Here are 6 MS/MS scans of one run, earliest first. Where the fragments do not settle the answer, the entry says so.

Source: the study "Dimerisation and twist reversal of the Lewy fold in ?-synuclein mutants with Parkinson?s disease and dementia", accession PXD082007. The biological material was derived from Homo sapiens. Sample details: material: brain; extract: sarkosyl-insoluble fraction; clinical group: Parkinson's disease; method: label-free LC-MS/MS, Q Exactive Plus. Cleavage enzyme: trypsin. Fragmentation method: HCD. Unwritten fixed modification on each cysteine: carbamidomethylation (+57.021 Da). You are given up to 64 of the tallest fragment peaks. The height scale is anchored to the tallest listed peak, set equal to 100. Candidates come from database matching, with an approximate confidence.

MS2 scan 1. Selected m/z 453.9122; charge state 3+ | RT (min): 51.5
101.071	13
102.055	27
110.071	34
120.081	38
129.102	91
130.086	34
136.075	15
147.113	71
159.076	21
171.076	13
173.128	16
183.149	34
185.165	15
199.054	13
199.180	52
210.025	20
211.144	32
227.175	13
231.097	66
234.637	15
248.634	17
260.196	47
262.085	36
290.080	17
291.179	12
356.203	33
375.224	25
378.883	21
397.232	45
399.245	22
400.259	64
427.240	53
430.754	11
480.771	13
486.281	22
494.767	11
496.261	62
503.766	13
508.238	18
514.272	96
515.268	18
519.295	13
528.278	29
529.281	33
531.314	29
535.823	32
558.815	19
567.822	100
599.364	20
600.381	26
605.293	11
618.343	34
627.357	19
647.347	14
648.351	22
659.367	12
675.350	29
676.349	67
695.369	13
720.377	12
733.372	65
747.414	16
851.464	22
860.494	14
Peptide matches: {"CEPIIM[Oxidation]TVPRK": "fair, 75%"}
Observed mass: 1358.715 Da
What each peak is: 147.11 = y(1) | 600.38 = y(5) | 747.41 = y(6) | 860.49 = y(7) | 430.75 = y(7)^2+ | 535.82 = y(9)^2+ | 290.08 = b(2) | 129.10 = y(1)-18 | 130.09 = y(1)-17 | 262.09 = a(2) | 102.06 = Imm-E

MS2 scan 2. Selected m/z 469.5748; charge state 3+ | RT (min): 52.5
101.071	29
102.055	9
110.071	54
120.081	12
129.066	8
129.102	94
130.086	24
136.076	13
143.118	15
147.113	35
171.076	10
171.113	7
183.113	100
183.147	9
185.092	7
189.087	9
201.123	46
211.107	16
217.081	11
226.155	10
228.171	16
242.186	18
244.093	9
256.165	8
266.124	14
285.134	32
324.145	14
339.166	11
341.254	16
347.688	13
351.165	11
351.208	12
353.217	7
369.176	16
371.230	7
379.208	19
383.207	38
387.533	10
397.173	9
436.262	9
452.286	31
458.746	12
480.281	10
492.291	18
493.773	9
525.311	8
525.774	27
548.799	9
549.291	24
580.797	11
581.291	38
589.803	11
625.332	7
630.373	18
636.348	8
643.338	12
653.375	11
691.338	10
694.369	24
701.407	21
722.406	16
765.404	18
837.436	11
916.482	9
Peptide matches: {"EVQDGIAPRM[Oxidation]FK": "good, 90%"}
Modifications: oxidation on M10
Molecular formula: C61H99N17O19S
Monoisotopic mass: 1405.7024 Da
Share of listed intensity explained: 44%
Backbone bonds with an ion: 5 of 11
Observed mass: 1405.703 Da
What each peak is: 147.11 = y(1) | 694.37 = y(5) | 347.69 = y(5)^2+ | 765.40 = y(6) | 383.21 = y(6)^2+ | 525.77 = y(9)^2+ | 589.80 = y(10)^2+ | 129.10 = y(1)-18 | 130.09 = y(1)-17 | 630.37 = y(5)-64 | 701.41 = y(6)-64 | 351.21 = y(6)-64^2+ | 493.77 = y(9)-64^2+ | 580.80 = y(10)-18^2+ | 581.29 = y(10)-17^2+ | 211.11 = b(2)-18 | 339.17 = b(3)-18 | 102.06 = a(1) | 201.12 = a(2) | 101.07 = Imm-Q | 120.08 = Imm-F
Likely also present: HQILPKEQWTK (3+), giving 266.12 = b(2) | 379.21 = b(3) | 492.29 = b(4) | 691.34 = y(5) | 916.48 = y(7)

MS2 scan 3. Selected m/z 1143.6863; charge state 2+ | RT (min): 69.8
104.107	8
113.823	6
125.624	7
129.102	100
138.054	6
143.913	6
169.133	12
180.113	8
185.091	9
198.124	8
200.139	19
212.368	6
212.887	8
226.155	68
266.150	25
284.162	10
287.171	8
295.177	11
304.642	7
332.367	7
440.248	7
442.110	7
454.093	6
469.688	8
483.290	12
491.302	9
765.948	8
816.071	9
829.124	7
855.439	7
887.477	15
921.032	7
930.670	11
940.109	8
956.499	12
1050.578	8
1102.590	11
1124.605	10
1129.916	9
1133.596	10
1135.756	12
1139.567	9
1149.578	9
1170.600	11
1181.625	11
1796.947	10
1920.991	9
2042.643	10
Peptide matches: {"KPLPPPPPAPPRPVLLATTGAAK": "tentative, 40%"}
Observed mass: 2285.358 Da
What each peak is: 226.16 = b(2) | 129.10 = y(1)-18 | 200.14 = y(2)-18

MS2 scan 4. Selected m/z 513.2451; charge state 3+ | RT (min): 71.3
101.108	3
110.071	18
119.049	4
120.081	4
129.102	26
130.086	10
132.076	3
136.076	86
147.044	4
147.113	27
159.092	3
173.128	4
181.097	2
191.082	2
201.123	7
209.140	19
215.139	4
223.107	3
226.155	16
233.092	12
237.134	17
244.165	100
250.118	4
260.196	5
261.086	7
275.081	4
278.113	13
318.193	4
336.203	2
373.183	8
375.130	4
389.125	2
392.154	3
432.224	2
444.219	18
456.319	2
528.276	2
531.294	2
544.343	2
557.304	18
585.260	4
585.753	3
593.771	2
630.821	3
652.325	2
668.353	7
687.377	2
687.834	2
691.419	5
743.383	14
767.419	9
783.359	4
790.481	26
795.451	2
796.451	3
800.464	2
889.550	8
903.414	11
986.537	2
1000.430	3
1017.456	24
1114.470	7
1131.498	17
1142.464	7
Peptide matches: {"YNNCWLARTDPK": "firm, 99%"}
Modifications: only the fixed ones
Molecular formula: C67H100N20O20S
Monoisotopic mass: 1536.7143 Da
Share of listed intensity explained: 54%
Backbone bonds with an ion: 8 of 11
Observed mass: 1536.713 Da
What each peak is: 147.11 = y(1) | 244.17 = y(2) | 687.38 = y(6) | 800.46 = y(7) | 986.54 = y(8) | 630.82 = y(10)^2+ | 687.83 = y(11)^2+ | 278.11 = b(2) | 392.15 = b(3) | 129.10 = y(1)-18 | 130.09 = y(1)-17 | 226.16 = y(2)-18 | 261.09 = b(2)-17 | 375.13 = b(3)-17 | 250.12 = a(2) | 275.08 = internal NC | 373.18 = internal RTD | 389.13 = internal NNC | 444.22 = internal ARTD | 101.11 = Imm-K | 136.08 = Imm-Y | 159.09 = Imm-W
Likely also present: HVVFGQVIK (2+), giving 237.13 = b(2) | 260.20 = y(2) | 336.20 = b(3) | 544.34 = y(5) | 668.35 = b(6) | 767.42 = b(7) | 790.48 = y(7) | 889.55 = y(8)

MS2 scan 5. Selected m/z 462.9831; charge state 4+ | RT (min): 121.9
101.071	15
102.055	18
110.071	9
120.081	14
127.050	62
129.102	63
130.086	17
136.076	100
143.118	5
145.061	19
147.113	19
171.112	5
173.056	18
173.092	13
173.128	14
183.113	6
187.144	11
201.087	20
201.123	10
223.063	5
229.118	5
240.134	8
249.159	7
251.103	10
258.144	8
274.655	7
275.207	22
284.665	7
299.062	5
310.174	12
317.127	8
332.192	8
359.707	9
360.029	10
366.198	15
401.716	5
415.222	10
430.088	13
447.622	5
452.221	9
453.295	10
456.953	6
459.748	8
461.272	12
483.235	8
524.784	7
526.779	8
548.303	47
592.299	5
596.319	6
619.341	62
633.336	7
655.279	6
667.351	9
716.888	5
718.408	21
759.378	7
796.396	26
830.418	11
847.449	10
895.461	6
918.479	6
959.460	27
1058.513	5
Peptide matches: {"GDYYRYLAEVASGEKK": "firm, 99%"}
Modifications: none
Molecular formula: C83H125N21O27
Monoisotopic mass: 1847.9054 Da
Share of listed intensity explained: 61%
Backbone bonds with an ion: 10 of 15
Observed mass: 1847.903 Da
What each peak is: 147.11 = y(1) | 275.21 = y(2) | 461.27 = y(4) | 548.30 = y(5) | 274.66 = y(5)^2+ | 619.34 = y(6) | 310.17 = y(6)^2+ | 718.41 = y(7) | 359.71 = y(7)^2+ | 847.45 = y(8) | 459.75 = y(9)^2+ | 173.06 = b(2) | 655.28 = b(5) | 129.10 = y(1)-18 | 130.09 = y(1)-17 | 830.42 = y(8)-17 | 415.22 = y(8)-18^2+ | 145.06 = a(2) | 143.12 = internal VA-28 | 171.11 = internal VA | 173.09 = internal AE-28 | 201.09 = internal AE | 201.12 = internal EV-28 | 229.12 = internal EV | 240.13 = internal EK-18 | 258.14 = internal EK | 483.24 = internal YYR | 596.32 = internal YRYL | 102.06 = Imm-E | 136.08 = Imm-Y

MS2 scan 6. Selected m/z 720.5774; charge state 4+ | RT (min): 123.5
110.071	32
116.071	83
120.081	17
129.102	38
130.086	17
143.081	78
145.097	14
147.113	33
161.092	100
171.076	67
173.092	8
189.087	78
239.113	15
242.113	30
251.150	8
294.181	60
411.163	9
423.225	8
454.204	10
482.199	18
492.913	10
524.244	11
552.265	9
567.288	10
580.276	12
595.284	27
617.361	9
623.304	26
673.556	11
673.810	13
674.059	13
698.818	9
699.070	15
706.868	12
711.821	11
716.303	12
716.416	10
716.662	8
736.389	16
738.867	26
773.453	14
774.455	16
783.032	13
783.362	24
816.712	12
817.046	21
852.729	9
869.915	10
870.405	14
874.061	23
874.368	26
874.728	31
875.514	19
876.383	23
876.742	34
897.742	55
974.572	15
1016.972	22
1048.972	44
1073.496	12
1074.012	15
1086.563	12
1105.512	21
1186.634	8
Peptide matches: {"STAGDTHLGGEDFDNRM[Oxidation]VSHLAEEFK": "firm, 99%"}
Modifications: oxidation on M17
Molecular formula: C121H183N35O45S
Monoisotopic mass: 2878.2828 Da
Share of listed intensity explained: 66%
Backbone bonds with an ion: 15 of 25
Observed mass: 2878.280 Da
What each peak is: 147.11 = y(1) | 294.18 = y(2) | 423.23 = y(3) | 552.27 = y(4) | 623.30 = y(5) | 736.39 = y(6) | 738.87 = y(12)^2+ | 492.91 = y(12)^3+ | 869.92 = y(14)^2+ | 580.28 = y(14)^3+ | 1048.97 = y(18)^2+ | 1105.51 = y(19)^2+ | 783.03 = y(20)^3+ | 816.71 = y(21)^3+ | 874.06 = y(23)^3+ | 897.74 = y(24)^3+ | 673.56 = y(24)^4+ | 698.82 = y(25)^4+ | 189.09 = b(2) | 783.36 = b(8) | 129.10 = y(1)-18 | 130.09 = y(1)-17 | 595.28 = y(10)-17^2+ | 706.87 = y(12)-64^2+ | 1016.97 = y(18)-64^2+ | 171.08 = b(2)-18 | 242.11 = b(3)-18 | 161.09 = a(2) | 145.10 = internal TA-28 | 173.09 = internal TA | 239.11 = internal TH | 251.15 = internal HL | 411.16 = internal GDTH | 110.07 = Imm-H | 120.08 = Imm-F | 673.81 = y(24)^4+ isotope | 674.06 = y(24)^4+ 2nd isotope | 699.07 = y(25)^4+ isotope | 817.05 = y(21)^3+ isotope